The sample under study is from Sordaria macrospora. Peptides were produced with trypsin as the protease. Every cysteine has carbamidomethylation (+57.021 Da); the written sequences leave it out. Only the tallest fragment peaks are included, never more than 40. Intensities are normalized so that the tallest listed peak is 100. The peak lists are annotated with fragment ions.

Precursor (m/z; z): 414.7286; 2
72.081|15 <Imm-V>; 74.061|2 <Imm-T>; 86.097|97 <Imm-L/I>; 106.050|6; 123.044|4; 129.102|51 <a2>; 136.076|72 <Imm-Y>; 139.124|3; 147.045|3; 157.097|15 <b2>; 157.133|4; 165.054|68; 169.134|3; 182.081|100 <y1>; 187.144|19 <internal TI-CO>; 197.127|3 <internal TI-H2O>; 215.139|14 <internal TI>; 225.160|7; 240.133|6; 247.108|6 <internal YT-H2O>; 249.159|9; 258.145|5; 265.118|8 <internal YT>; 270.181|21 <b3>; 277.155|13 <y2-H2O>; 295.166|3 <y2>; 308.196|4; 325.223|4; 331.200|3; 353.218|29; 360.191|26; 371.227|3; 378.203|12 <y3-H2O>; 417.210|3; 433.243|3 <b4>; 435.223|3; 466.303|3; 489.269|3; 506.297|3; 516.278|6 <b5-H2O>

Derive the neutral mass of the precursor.
827.443 Da = 2 × (m/z − 1.00728).

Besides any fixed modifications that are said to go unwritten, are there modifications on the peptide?
No.

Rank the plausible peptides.
#1 GVLYTIY - 95%

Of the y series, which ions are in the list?
y1 and y2.

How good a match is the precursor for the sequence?
The calculated m/z is 414.7287, so the error is -0.3 ppm.